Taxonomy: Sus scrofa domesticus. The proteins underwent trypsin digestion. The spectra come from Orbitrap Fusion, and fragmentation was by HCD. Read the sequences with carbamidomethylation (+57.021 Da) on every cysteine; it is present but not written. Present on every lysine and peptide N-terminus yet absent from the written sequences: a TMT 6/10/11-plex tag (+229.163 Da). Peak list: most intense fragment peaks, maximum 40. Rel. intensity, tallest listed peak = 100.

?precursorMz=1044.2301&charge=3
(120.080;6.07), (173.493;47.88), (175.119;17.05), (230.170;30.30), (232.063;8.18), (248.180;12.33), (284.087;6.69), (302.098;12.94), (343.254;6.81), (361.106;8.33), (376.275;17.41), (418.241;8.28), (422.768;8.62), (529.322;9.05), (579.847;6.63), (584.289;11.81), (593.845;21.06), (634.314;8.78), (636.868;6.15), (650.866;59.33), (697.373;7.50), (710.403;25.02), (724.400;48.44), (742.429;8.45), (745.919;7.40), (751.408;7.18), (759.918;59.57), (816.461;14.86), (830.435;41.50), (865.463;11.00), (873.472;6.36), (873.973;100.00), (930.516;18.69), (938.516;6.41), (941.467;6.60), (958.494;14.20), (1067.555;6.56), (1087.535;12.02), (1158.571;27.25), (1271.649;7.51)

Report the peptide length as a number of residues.
24 amino acid residues.

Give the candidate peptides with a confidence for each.
  QKEVNENFAIDLIAEQPVSEVGSR: 0.99

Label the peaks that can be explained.
immonium F: 120.080
y1: 175.119
intact tag: 230.170
y4: 418.241
b3++: 422.768
b5++: 529.322
b6++: 593.845
y6: 634.314
b7++: 650.866
b8++: 724.400
b9-NH3++: 751.408
b9++: 759.918
b10++: 816.461
y8: 830.435
b11-NH3++: 865.463
b11++: 873.973
b12++: 930.516
y9-NH3: 941.467
y9: 958.494
y10: 1087.535
y11: 1158.571
y12: 1271.649